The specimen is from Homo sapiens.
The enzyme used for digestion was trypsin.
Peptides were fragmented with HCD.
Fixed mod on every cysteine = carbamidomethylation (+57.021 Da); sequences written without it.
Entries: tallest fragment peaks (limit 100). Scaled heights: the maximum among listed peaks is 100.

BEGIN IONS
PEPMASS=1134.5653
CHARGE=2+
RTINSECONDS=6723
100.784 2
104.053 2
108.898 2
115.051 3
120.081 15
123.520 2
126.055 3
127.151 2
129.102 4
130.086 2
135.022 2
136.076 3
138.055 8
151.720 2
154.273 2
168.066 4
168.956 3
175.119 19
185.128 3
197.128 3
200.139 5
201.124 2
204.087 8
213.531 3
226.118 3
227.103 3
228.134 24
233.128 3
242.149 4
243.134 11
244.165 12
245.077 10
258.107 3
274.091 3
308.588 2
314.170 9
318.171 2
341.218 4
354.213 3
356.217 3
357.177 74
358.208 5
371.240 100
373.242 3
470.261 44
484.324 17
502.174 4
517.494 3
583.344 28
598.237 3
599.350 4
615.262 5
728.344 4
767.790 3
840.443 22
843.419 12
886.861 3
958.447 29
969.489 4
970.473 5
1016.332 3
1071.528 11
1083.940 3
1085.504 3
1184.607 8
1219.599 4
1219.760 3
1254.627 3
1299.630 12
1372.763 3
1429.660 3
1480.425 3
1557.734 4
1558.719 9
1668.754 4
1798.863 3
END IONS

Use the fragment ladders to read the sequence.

Taking the precursor at m/z 1134.5653 with its charge of 2+, we get a neutral mass of 2267.116 Da.

Start at 19.018 (water plus a proton) and follow the y series from the C-terminus:
y1 175.119: +156.101 = R
y3 371.240: +196.121 = tentatively P + V, order unknown
y4 484.324: +113.084 = L/I
y5 599.350: +115.026 = D
y7 843.419: +244.069 = tentatively D + E, or M(+15.99) + P, order unknown
y8 958.447: +115.028 = D
y9 1071.528: +113.081 = L/I
y10 1184.607: +113.079 = L/I
y11 1299.630: +115.023 = D
y13 1557.734: +258.104 = maybe E + E
y15 1798.863: +241.129 = tentatively L/I + Q, order unknown
From the last y ion to the whole peptide (MH+): 469.26 = a gap, left open

Start at 1.007 (a proton) and follow the b series from the N-terminus:
b(n) 115.051: +114.044 = maybe N, or G + G
b(n) 228.134: +113.083 = L/I
b(n) 357.177: +129.043 = E
b(n) 470.261: +113.084 = L/I
b(n) 583.344: +113.083 = L/I
b(n) 840.443: +257.099 = tentatively A + W, or C(+57.02) + P, or E + Q, order unknown
b(n) 969.489: +129.046 = E

Given the precursor mass, the b ion at 583.344 and the y ion at 1557.734 break bonds that are 128.05 apart: Q
Given the precursor mass, the b ion at 840.443 and the y ion at 1557.734 break bonds that are 129.05 apart: E

Reading, N- to C-terminus: [114.044 Da]LELLQEEDLLD[244.069 Da]DL[196.121 Da]R (unresolved stretches are given as masses). L = Leu or Ile.

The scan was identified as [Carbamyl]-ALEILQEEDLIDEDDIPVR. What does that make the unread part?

[Carbamyl]-A accounts for the 114.044 gap (calc. 114.043).
ED accounts for the 244.069 gap (calc. 244.070).
PV accounts for the 196.121 gap (calc. 196.121).
Total: 2267.117 Da calculated, 2267.116 Da from the precursor.

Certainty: 99%
Ions assigned:
  371.24 y3+
  357.18 b3+
  470.26 b4+
  958.45 y8+
  583.34 b5+
  228.13 b2+
  840.44 b7+
  175.12 y1+
  484.32 y4+
  843.42 y7+
  1299.63 y11+
  243.13 internal-LE
  1071.53 y9+
  245.08 internal-ED
  1184.61 y10+
  200.14 a2+
  502.17 internal-QEED
  1557.73 y13+
  242.15 internal-LQ
  969.49 b8+
  1668.75 y14-NH3+
  599.35 y5+
  354.21 y3-NH3+
  1798.86 y15+
  258.11 internal-QE
  356.22 internal-LEI
  115.05 b1+
  197.13 internal-PV